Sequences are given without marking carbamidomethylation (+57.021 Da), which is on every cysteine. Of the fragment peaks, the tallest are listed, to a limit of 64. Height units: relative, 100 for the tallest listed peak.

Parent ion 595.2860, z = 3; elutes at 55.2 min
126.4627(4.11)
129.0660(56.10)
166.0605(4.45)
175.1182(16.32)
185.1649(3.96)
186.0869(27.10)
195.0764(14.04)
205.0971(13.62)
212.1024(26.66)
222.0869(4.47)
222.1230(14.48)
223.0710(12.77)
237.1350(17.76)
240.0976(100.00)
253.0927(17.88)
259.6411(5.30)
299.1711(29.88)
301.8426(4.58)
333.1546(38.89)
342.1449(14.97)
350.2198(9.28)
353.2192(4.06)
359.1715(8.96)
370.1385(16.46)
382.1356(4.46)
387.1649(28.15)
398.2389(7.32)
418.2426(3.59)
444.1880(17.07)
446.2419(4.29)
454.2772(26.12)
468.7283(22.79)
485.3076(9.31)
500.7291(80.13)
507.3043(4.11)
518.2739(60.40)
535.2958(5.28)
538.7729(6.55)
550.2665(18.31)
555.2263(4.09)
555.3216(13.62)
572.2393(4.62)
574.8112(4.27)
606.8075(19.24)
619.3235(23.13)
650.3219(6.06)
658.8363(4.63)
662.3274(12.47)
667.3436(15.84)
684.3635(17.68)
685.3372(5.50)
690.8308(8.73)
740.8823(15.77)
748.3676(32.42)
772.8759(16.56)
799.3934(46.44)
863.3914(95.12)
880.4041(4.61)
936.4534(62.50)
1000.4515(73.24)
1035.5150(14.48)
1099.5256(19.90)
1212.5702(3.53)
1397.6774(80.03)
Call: (-17.03)-QQFGQLVHDETPM(+15.99)VR (prob. 0.99)
Mods: cyclisation to pyroglutamate on the N-terminus and oxidation on M13
Chemical formula: C77H118N22O25S
Monoisotopic mass: 1782.8359 Da
Taxon: Sordaria macrospora
Order not fixed by the main ion series: Q1-Q2, P12-V14
Explained peaks: 240.0976 is b2, 863.3914 is y7, 500.7291 is y8^2+, 1397.6774 is y12, 1000.4515 is y8, 936.4534 is y8-64, 518.2739 is y4, 799.3934 is y7-64, 333.1546 is int(QFG), 748.3676 is y6, 299.1711 is int(GQL), 387.1649 is b3, 186.0869 is int(GQ), 212.1024 is a2, 454.2772 is y4-64, 619.3235 is y5, 468.7283 is y8-64^2+, 1099.5256 is y9, 606.8075 is y10^2+, 550.2665 is y9^2+, 253.0927 is int(HD), 237.1350 is int(VH), 684.3635 is y6-64, 444.1880 is b4, 772.8759 is y13^2+, 370.1385 is b3-17, 175.1182 is y1, 740.8823 is y13-64^2+, 1035.5150 is y9-64, 205.0971 is int(FG), 555.3216 is y5-64, 223.0710 is b2-17, 662.3274 is y11-17^2+, 350.2198 is int(LVH), 359.1715 is a3, 690.8308 is y12-17^2+, 398.2389 is int(GQLV), 685.3372 is b6, 259.6411 is y4^2+, 572.2393 is b5, 222.0869 is b2-18, 382.1356 is int(HDE), 446.2419 is int(FGQL), 555.2263 is b5-17

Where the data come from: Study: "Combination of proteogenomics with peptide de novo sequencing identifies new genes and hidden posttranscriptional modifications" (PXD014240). The material is from Sordaria macrospora. Peptides were generated by digestion with trypsin.